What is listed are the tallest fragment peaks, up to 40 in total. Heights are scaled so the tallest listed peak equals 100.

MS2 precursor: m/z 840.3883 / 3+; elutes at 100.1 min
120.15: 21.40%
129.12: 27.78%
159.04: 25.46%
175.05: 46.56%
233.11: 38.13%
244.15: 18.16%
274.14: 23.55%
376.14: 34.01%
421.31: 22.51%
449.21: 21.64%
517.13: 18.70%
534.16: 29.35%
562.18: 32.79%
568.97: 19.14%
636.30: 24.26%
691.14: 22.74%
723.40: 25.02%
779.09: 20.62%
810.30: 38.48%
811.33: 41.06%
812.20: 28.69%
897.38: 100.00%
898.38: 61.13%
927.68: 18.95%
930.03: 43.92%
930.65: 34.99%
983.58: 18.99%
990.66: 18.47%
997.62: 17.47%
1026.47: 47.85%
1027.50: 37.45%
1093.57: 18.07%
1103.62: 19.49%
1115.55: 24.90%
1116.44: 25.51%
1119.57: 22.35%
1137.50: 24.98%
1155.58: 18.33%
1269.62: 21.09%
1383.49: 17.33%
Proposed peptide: IFDWIEANFNDQESSSNTFVR [99%]
Modifications: none; Theoretical neutral mass: 2518.1401 Da; Precursor mass error: +1.2 ppm; Matched intensity: 64%; Bond coverage: 12 of 20; Observed mass: 2518.143 Da; Order not shown by the fragments: I1-D3, I5-F9, D11-Q12, N17-T18
Peak labels: immonium F (120.15); immonium W (159.04); y1 (175.05); a2 (233.11); y2 (274.14); b3 (376.14); y3 (421.31); y8++ (449.21); a4 (534.16); b4 (562.18); y10-H2O++ or b9++ (568.97); y5 (636.30); y6 (723.40); y7 (810.30); y8 (897.38); y8 iso1 (898.38); b17-H2O++ (990.66); y9 (1026.47); y9 iso1 (1027.50); b9-NH3 (1119.57); y10-NH3 (1137.50); y11 (1269.62); y12 (1383.49)

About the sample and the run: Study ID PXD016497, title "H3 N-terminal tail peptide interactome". The sample comes from Xenopus laevis. The sample: material: egg extract; extract: biotinylated H3.3 N-terminal tail peptide pull-down, streptavidin beads. Protein cleavage by trypsin. The peptide ions were fragmented by HCD; the mass spectrometer was Orbitrap Fusion. Expect fragment mass errors of up to 0.5 m/z.